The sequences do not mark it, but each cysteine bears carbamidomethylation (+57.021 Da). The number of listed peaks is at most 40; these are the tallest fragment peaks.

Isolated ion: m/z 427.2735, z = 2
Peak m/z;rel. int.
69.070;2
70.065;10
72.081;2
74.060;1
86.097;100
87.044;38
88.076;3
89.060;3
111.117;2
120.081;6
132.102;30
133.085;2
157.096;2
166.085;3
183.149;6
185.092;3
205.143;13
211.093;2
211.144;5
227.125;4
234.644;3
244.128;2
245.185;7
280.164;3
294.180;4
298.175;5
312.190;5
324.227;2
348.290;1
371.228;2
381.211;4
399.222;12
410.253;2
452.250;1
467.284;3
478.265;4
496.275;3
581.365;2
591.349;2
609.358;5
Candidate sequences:
#1 SPLTPILL (prob. 0.99)
Modified residues: none; Formula: C41H72N8O11; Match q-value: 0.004; Neutral mass: 852.532 Da; Peptide ends: one end was not made by the enzyme; Stretches of unproven order: S1-P2
Peaks accounted for:
- 132.102: y1
- 245.185: y2
- 185.092: b2
- 298.175: b3
- 399.222: b4
- 496.275: b5
- 609.358: b6
- 280.164: b3-H2O
- 381.211: b4-H2O
- 478.265: b5-H2O
- 591.349: b6-H2O
- 157.096: a2
- 371.228: a4
- 581.365: a6
- 183.149: internal-PL-CO
- 211.144: internal-PL
- 294.180: internal-PLT-H2O
- 312.190: internal-PLT
- 324.227: internal-PIL
- 70.065: P immonium
- 74.060: T immonium
- 86.097: L/I immonium

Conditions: The sample: material: liver. Digestion was done with trypsin. Ion dissociation was performed by HCD.